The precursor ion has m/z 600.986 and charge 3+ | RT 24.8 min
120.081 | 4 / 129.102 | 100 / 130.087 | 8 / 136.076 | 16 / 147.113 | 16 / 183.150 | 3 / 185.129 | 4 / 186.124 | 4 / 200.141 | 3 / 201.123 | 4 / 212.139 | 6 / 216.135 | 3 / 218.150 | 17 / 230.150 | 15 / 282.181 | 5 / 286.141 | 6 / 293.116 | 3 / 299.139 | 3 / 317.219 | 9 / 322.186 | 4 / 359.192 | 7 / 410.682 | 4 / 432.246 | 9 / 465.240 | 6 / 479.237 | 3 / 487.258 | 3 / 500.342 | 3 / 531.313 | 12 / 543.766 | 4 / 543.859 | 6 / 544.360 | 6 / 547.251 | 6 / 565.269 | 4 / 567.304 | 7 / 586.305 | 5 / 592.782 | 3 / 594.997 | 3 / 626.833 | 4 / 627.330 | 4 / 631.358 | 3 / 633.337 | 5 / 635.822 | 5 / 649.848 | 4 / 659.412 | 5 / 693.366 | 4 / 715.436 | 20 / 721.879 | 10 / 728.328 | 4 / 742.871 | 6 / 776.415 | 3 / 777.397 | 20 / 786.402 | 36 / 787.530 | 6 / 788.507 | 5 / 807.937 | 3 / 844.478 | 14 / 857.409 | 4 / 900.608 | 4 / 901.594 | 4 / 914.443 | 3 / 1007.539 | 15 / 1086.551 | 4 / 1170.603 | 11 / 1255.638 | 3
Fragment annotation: {"147.113": "y1 +K", "218.150": "y2 +A", "317.219": "y3 +V", "432.246": "y4 +D", "531.313": "y5 +V", "715.436": "y7 +LA", "844.478": "y8 +E", "1007.539": "y9 +Y", "1170.603": "y10 +Y", "649.848": "y11^2+ +K", "693.366": "y12^2+ +S", "721.879": "y13^2+ +G", "786.402": "y14^2+ +E", "567.304": "y15^3+ +K", "230.150": "b2 +TK", "359.192": "b3 +E", "479.237": "b8^2+", "635.822": "b11^2+ +ELA", "742.871": "b13^2+ +VD", "129.102": "y1-H2O", "130.087": "y1-NH3", "200.141": "y2-H2O", "201.123": "y2-NH3", "777.397": "y14-H2O^2+", "212.139": "b2-H2O", "185.129": "int(LA)", "216.135": "int(SK)", "286.141": "int(AVD)", "293.116": "int(YE)", "136.076": "imm(Y)"}
Top hit: TKEGSKYYELAVDVAK (99%)
Calculated monoisotopic mass: 1799.9305 Da; Cleavages seen: 14 of 15; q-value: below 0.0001; From protein: Cytokinin riboside 5'-monophosphate phosphoribohydrolase (Celly_2781, F0RB21); Position in protein: 50-65; Taxon: Cellulophaga lytica; Measured neutral mass: 1799.936 Da; Residues the ladder does not order: L10-A11

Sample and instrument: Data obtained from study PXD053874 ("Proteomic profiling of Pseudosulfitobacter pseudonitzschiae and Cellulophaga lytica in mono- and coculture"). Species listed for the study: Cellulophaga lytica and Pseudosulfitobacter pseudonitzschiae. Sample details: material: cells from agar colonies; medium: RMAR agar (1.2% agar). Digestion: trypsin. Measured on Orbitrap Exploris 480 (HCD).